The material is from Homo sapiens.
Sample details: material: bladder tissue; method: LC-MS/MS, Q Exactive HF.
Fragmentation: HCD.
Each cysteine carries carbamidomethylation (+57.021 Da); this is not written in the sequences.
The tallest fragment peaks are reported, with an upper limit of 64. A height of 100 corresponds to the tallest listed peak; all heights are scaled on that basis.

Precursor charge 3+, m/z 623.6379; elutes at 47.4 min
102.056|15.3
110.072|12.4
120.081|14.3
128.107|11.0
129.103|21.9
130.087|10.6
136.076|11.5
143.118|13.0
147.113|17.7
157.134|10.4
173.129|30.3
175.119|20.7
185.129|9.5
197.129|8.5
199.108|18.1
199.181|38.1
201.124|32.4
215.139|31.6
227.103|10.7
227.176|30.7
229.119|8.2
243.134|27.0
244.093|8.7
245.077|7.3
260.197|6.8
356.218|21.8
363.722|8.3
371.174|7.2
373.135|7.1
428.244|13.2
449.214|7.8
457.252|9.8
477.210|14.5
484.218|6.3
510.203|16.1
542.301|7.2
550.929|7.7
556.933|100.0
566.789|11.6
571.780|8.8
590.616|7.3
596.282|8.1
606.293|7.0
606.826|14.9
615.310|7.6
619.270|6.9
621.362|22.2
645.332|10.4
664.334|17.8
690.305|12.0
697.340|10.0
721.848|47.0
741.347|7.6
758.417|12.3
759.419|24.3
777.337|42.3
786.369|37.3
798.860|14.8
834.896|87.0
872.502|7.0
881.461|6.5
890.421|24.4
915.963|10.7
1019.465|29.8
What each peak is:
imm(E): 102.056
a2: 173.129
y1: 175.119
b2: 201.124
y6²⁺: 363.722
y7²⁺: 428.244
y4: 457.252
y9²⁺: 542.301
y14³⁺: 556.933
y15³⁺: 590.616
y10²⁺: 606.826
y11²⁺: 664.334
y12²⁺: 721.848
y13²⁺: 786.369
y14²⁺: 834.896
Putative peptide: VTPEDDELDELRPGQR
Posterior probability: 99%
Modified residues: none | Elemental formula: C77H125N23O31 | Share of listed intensity explained: 39% | Backbone bonds with an ion: 11 of 15